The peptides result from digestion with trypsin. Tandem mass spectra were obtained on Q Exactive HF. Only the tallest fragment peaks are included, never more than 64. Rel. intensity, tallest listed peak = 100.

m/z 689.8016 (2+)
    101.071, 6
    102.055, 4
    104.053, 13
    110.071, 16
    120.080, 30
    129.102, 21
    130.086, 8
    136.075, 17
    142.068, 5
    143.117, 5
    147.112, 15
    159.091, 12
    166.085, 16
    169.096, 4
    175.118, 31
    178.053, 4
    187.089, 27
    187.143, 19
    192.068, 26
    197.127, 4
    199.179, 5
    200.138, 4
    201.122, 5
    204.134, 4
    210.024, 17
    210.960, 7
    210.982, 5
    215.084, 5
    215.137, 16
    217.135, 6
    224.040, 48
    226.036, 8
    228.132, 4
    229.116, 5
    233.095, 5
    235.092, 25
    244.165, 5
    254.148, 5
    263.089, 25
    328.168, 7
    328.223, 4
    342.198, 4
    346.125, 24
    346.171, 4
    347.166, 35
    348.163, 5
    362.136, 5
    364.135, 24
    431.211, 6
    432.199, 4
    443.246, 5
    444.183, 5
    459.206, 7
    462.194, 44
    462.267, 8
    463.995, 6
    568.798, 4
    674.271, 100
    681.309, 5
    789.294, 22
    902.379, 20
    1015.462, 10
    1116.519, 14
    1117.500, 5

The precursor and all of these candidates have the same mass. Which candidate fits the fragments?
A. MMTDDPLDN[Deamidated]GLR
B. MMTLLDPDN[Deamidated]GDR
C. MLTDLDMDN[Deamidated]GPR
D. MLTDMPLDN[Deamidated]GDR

Chosen: B (MMTLLDPDN[Deamidated]GDR). Matched b and y fragment ions: 5 for A, 10 for B, 1 for C and 3 for D.

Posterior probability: 98%
Identified fragments: {"y_1": 175.118, "y_3": 347.166, "y_4": 462.194, "y_6": 674.271, "y_7": 789.294, "y_8": 902.379, "y_9": 1015.462, "y_10": 1116.519, "b_2": 263.089, "b_3": 364.135, "y_4-18": 444.183, "b_3-18": 346.125, "b_4-18": 459.206, "a_2": 235.092, "int. TL-28": 187.143, "int. TL-18": 197.127, "int. LD-28": 201.122, "int. MT-18": 215.084, "int. TL": 215.137, "int. LD": 229.116, "int. MT": 233.095, "int. TLL": 328.223, "int. TLLD": 443.246, "immonium M": 104.053}